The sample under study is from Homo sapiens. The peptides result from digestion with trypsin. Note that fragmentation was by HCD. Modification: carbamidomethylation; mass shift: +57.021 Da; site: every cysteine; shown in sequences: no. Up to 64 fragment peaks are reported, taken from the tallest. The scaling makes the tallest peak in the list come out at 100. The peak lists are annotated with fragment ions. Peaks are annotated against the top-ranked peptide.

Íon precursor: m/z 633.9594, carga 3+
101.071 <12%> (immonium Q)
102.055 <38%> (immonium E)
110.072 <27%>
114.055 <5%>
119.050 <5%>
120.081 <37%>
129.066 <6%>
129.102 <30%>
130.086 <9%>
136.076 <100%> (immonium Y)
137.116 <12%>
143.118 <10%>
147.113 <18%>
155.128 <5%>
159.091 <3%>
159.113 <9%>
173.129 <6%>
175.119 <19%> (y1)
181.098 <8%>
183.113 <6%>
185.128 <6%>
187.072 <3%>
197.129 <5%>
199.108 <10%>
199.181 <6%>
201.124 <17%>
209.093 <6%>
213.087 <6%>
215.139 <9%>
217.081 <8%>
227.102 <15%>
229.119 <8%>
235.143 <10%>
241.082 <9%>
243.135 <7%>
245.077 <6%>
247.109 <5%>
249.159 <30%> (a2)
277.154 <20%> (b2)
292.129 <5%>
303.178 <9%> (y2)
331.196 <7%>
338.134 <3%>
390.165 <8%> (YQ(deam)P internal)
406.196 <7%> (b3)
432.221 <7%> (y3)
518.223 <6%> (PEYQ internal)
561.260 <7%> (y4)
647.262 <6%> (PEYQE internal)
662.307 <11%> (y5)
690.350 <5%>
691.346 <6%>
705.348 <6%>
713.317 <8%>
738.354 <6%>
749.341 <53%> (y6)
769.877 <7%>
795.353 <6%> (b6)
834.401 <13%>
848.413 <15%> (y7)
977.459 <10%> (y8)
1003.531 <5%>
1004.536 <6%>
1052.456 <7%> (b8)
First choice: LYQ(deam)PEYQEVSTEEQR 98%
Chemical formula: C82H122N20O32
Calculated mass: 1898.8534 Da
Error: +1.6 ppm
Explained intensity: 48%
Bonds covered: 11 of 14
From protein: Hypoxia up-regulated protein 1 (HYOU1, Q9Y4L1)
Position in protein: 754-768
Neutral mass: 1898.856 Da